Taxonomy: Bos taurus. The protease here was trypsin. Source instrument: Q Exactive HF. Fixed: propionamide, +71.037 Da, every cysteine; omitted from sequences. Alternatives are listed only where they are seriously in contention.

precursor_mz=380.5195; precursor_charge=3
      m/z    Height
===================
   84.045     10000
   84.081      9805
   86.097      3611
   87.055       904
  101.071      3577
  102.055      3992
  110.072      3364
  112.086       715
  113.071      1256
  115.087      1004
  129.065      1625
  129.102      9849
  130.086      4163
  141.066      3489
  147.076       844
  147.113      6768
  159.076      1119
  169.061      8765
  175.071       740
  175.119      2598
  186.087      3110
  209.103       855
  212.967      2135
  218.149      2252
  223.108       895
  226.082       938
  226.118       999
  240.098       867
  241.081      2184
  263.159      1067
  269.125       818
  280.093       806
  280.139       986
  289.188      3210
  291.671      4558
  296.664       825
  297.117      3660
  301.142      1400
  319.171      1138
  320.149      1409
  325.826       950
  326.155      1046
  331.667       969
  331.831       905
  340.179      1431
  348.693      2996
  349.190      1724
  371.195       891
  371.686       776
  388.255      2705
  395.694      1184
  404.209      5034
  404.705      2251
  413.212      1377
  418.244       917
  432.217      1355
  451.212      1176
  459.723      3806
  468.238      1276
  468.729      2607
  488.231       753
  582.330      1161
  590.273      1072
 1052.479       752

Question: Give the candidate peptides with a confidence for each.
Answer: EGQENGHVAAK (99%)

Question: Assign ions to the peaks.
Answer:
| m/z | ion |
|---|---|
| 84.045 | E-18 immonium |
| 84.081 | K-17 immonium |
| 87.055 | N immonium |
| 101.071 | Q immonium |
| 102.055 | a1 |
| 110.072 | H immonium |
| 129.102 | y1-18 |
| 130.086 | y1-17 |
| 147.113 | y1 |
| 159.076 | a2 |
| 169.061 | b2-18 |
| 186.087 | GQ internal |
| 218.149 | y2 |
| 263.159 | y5^2 |
| 289.188 | y3 |
| 291.671 | y6^2 |
| 297.117 | b3-18 |
| 340.179 | y7-17^2 |
| 348.693 | y7^2 |
| 388.255 | y4 |
| 404.209 | y8-18^2 |
| 404.705 | y8-17^2 |
| 413.212 | y8^2 |
| 468.238 | y9-18^2 |
| 468.729 | y9-17^2 |
| 582.330 | y6 |

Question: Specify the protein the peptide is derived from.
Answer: Cation-independent mannose-6-phosphate receptor (IGF2R, P08169), residues 2393 to 2403.

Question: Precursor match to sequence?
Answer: Calculated m/z: 380.5195; error: 0.0 ppm.